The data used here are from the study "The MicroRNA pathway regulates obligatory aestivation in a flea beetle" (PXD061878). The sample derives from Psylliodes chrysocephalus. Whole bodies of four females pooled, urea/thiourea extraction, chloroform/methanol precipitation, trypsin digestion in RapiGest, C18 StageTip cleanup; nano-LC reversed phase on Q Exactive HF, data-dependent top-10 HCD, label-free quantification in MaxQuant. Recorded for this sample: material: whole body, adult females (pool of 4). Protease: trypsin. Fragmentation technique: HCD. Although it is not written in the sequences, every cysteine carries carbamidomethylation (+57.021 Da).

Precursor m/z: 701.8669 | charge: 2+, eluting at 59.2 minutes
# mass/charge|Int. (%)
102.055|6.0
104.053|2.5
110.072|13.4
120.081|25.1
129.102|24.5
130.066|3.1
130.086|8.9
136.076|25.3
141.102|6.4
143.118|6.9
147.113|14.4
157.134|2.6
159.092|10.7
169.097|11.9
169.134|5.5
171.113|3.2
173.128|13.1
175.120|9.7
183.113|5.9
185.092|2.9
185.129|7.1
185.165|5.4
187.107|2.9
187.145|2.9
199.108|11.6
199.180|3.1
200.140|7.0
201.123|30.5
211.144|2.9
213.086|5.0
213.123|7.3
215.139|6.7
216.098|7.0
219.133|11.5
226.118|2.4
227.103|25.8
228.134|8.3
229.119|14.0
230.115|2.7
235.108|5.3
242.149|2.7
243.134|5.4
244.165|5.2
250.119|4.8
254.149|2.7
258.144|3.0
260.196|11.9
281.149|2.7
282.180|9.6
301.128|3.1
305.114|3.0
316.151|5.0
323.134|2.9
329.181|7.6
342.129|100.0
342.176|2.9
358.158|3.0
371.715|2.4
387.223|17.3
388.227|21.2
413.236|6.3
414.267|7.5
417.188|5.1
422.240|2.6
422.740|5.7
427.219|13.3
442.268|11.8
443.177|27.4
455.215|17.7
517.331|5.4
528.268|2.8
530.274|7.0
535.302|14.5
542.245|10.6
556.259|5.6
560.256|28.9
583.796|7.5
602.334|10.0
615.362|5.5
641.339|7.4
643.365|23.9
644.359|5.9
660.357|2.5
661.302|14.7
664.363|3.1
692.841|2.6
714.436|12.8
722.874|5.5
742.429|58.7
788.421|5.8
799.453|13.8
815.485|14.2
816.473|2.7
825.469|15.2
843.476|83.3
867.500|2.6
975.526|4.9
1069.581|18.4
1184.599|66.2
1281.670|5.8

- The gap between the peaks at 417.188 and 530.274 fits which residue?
  With a residue mass of 113.084, leucine or isoleucine (L/I) matches the gap of 113.086.

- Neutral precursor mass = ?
  1401.719 Da, found by subtracting 1.00728 from the m/z and multiplying the difference by 2.

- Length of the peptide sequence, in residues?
  Length: 12 residues.

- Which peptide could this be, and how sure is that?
  RMELIVTPEDLS (prob. 0.99)

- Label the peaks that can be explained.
  219.133  y2
560.256  y5
661.302  y6
417.188  b3
530.274  b4
643.365  b5
742.429  b6
371.715  b6^2+
843.476  b7
422.240  b7^2+
1069.581  b9
1184.599  b10
201.123  y2-18
316.151  y3-18
542.245  y5-18
825.469  b7-18
413.236  b7-18^2+
583.796  b10-18^2+
615.362  a5
714.436  a6
815.485  a7
342.129  internal-PED
358.158  internal-EDL
427.219  internal-VTPE
443.177  internal-TPED
455.215  internal-PEDL
102.055  imm E
104.053  imm M

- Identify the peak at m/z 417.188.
  For m/z 417.188, the assignment is b3: the first 3 residues (RME), charge 1+.

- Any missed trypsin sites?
  1, after R1.